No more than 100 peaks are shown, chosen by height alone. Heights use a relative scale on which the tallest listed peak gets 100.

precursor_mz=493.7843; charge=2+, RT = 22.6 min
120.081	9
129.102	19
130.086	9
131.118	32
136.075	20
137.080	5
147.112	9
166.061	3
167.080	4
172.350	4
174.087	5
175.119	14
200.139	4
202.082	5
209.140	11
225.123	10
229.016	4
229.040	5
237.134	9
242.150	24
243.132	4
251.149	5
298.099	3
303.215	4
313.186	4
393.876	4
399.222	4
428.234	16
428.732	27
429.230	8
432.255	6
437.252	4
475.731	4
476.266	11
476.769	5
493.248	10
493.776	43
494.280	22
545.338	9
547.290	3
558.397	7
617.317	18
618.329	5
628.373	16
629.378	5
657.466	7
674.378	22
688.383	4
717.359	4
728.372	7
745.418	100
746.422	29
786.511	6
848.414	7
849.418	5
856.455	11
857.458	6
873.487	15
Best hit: LQAELERK 99%
Chemical formula: C42H75N13O14
Theoretical neutral mass: 985.5556 Da
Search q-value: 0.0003
Source protein: F-box only protein 41 (FBXO41, Q8TF61)
Location: 237-244
Organism: Homo sapiens
Neutral mass: 985.554 Da
Order taken from the database: none
Identified fragments: 129.102 is y1-H2O | 130.086 is y1-NH3 | 147.112 is y1 | 225.123 is b2-NH3 | 242.150 is b2 | 243.132 is internal EL | 303.215 is y2 | 313.186 is b3 | 428.234 is y7-H2O^2 | 428.732 is y7-NH3^2 | 429.230 is y7-NH3^2+i | 432.255 is y3 | 545.338 is y4 | 674.378 is y5 | 745.418 is y6 | 746.422 is y6+i | 856.455 is y7-NH3 | 857.458 is y7-NH3+i | 873.487 is y7

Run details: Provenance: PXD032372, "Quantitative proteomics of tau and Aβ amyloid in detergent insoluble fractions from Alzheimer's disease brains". The biological source of the sample is Homo sapiens. Sample details: material: frontal cortex; clinical group: Alzheimer's disease. Cleavage enzyme: trypsin. Measured on Orbitrap Eclipse (HCD).